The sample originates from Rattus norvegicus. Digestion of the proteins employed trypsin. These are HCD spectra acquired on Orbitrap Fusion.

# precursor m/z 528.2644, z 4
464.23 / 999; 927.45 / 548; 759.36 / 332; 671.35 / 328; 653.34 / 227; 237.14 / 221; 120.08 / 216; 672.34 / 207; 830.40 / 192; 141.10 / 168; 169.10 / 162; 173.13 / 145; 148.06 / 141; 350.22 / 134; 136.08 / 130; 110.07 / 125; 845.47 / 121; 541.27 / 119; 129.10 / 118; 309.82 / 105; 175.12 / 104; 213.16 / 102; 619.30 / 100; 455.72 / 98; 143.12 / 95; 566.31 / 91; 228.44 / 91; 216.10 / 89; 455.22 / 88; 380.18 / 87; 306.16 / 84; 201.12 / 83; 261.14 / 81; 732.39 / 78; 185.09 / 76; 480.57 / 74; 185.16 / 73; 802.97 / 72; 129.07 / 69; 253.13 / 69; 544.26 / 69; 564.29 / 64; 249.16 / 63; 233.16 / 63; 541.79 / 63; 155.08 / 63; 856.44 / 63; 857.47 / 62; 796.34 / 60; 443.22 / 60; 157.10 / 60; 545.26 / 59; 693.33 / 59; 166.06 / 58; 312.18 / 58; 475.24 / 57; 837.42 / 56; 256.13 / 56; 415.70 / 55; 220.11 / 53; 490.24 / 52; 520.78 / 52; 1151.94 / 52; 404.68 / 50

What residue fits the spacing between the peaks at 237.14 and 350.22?
The distance between the peaks is 113.08, which fits the residue mass of leucine or isoleucine (L/I), 113.08.

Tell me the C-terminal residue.
Arginine (R).

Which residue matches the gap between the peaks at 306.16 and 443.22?
The spacing of 137.06 matches histidine (H), whose residue mass is 137.06.

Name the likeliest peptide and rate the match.
VHLSFSPSQSLPASQTHMR, probability 90%

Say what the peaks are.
{"immonium H": 110.07, "immonium F": 120.08, "int. PA-CO": 141.10, "int. SP-CO": 157.10, "int. PA": 169.10, "int. LS-CO": 173.13, "y1+": 175.12, "int. SP": 185.09, "int. LS": 201.12, "int. SQ": 216.10, "b2+": 237.14, "int. PAS": 256.13, "y2+": 306.16, "y8+++": 309.82, "b3+": 350.22, "y6++": 380.18, "y7++": 415.70, "y3+": 443.22, "y8-H2O++": 455.22, "y8-NH3++": 455.72, "y8++": 464.23, "y13+++": 480.57, "y9++": 520.78, "y4+": 544.26, "y10++": 564.29, "b5-H2O+": 566.31, "y11-H2O++": 619.30, "b6-H2O+": 653.34, "b6+": 671.35, "y6+": 759.36, "y7+": 830.40, "y15++": 837.42, "y8+": 927.45}